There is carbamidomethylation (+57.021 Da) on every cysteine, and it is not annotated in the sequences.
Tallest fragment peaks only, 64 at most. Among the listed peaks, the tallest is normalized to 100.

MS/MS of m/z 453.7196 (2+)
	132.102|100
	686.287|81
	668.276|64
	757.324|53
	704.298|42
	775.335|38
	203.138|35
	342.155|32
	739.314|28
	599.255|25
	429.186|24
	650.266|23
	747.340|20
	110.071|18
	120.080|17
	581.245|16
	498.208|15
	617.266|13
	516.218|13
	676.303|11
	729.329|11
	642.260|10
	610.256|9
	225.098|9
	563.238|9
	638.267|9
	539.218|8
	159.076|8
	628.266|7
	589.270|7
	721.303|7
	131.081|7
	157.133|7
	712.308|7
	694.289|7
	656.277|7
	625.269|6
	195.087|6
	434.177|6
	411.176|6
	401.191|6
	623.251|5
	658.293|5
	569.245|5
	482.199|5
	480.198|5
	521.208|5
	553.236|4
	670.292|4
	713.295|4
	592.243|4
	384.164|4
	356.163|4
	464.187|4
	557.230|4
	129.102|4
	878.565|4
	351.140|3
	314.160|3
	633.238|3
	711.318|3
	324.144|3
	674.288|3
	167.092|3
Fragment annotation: 132.102 [y1 +L], 203.138 [y2 +A], 342.155 [b3 +FGH], 429.186 [b4 +S], 516.218 [b5 +S], 617.266 [b6 +T], 704.298 [b7 +S], 775.335 [b8 +A], 324.144 [b3-H2O], 411.176 [b4-H2O], 498.208 [b5-H2O], 599.255 [b6-H2O], 686.287 [b7-H2O], 757.324 [b8-H2O], 314.160 [a3], 401.191 [a4], 589.270 [a6], 676.303 [a7], 747.340 [a8], 131.081 [internal SA-CO], 159.076 [internal SA], 167.092 [internal GH-CO], 195.087 [internal GH], 225.098 [internal HS], 110.071 [immonium H], 120.080 [immonium F]
Top candidate: FGHSSTSAL
Confidence: 0.99
Next best: nothing close
Mods: none
Formula: C39H59N11O14
Precursor mass error: +0.4 ppm
Backbone bonds with an ion: 6 of 8
Protein match: E3 ubiquitin-protein ligase HUWE1 (HUWE1, Q7Z6Z7)
Protein positions: 3113-3121
Neutral mass: 905.425 Da
Order taken from the database: F1-H3

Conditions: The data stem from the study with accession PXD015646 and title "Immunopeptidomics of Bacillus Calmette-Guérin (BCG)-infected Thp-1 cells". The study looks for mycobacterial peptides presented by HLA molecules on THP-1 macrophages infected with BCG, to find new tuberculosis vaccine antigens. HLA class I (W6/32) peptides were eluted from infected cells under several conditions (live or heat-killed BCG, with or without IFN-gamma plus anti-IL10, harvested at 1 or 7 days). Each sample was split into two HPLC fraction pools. Sample conditions: organism: Homo sapiens infected with Mycobacterium bovis BCG; strain: THP-1; material: macrophage-like cells (PMA-differentiated); treatment: infection with BCG-GFP; extract: HLA class I-bound peptides (W6/32 immunoprecipitation); fraction: pooled odd HPLC fractions. The peptides went into the measurement without being digested by a protease. The experiment used Orbitrap Fusion Lumos as its mass spectrometer.